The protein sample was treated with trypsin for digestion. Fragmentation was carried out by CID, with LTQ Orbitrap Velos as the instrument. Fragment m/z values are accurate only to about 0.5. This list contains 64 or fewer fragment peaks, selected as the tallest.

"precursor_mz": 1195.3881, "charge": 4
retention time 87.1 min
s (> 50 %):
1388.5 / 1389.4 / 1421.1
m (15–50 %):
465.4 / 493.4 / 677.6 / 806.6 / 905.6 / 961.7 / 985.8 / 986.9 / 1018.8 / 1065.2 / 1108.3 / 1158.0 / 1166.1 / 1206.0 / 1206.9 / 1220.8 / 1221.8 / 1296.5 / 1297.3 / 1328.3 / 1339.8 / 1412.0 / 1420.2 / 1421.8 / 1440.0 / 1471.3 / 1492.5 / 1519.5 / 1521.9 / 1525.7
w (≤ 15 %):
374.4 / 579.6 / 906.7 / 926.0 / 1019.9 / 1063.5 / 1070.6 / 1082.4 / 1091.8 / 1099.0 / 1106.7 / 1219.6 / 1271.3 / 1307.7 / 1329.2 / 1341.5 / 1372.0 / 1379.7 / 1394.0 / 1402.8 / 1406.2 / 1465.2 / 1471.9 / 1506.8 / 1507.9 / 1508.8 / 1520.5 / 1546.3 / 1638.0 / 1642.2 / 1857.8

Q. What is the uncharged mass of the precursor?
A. In daltons, 4777.523, from (m/z − 1.00728) × 4.

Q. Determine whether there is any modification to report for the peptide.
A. Yes. What should be reported: an iTRAQ 8-plex tag on the N-terminus, carbamidomethylation on C1, an iTRAQ 8-plex tag on K12, oxidation on M16 and carbamidomethylation on C22.

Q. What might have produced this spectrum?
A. (+304.21)-C(+57.02)VLEVISDSLSK(+304.21)PSPM(+15.99)PVSPEC(+57.02)LETLQGDERVLSILR
Confidence in the match: 99%

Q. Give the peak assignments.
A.
ion	m/z
y_8	985.8
y_8(2+)	493.4
y_10(2+)	579.6
y_19(2+)	1108.3
y_20(2+)	1158.0
y_23(2+)	1328.3
y_24(2+)	1372.0
y_35(3+)	1406.2
b_1	465.4
b_3	677.6
b_4	806.6
b_5	905.6
b_6	1018.8
b_8	1220.8
b_11	1507.9
b_22(2+)	1519.5
b_5 13C	906.7
b_6 13C	1019.9
b_8 13C	1221.8
b_11 13C	1508.8

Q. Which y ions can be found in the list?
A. y8, y10, y19, y20, y23, y24 and y35.

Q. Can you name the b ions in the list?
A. b1, b3, b4, b5, b6, b8, b11 and b22.

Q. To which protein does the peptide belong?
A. Chromogranin-A (Chga, P10354, Rattus norvegicus), residues 35 to 71.